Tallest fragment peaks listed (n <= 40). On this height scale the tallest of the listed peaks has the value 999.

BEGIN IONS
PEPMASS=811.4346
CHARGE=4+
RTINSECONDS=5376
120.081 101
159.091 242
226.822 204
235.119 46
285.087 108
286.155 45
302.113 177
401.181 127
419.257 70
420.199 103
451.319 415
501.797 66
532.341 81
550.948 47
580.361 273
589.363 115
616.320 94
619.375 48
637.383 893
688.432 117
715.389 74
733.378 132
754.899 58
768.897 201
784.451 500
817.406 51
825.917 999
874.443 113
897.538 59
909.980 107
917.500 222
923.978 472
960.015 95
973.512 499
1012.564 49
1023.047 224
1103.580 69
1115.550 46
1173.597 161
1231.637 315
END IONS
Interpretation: [+304.2071]-NIGVNDWQPHANPVVVWDIFGEK[+304.2071]
P(correct): 0.99
Other candidates: none close
Elemental formula: C138[13C]14H226N34[15N]4O40; Cleavages seen: 20 of 22; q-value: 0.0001; Residues whose order the peaks leave open: N5-D6, P9-H10
Fragment annotation:
y_1 451.32
y_2 580.36
y_3 637.38
y_4 784.45
y_5 897.54
y_6 1012.56
b_1 419.26
b_2 532.34
b_3 589.36
b_4 688.43
b_6 917.50
b_7 1103.58
b_8 1231.64
b_10^2 733.38
b_11^2 768.90
b_12^2 825.92
b_13^2 874.44
b_14^2 923.98
b_15^2 973.51
b_16^2 1023.05
b_18^2 1173.60
y_3-H2O 619.38
b_12-NH3^2 817.41
int. PH 235.12
int. VW 286.16
int. DW 302.11
int. VWD 401.18
int. PHAN 420.20
int. PHANPV 616.32
imm. F 120.08
imm. W 159.09

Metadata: Protease for the digest: trypsin. Mass spectrometer used: Orbitrap Fusion Lumos.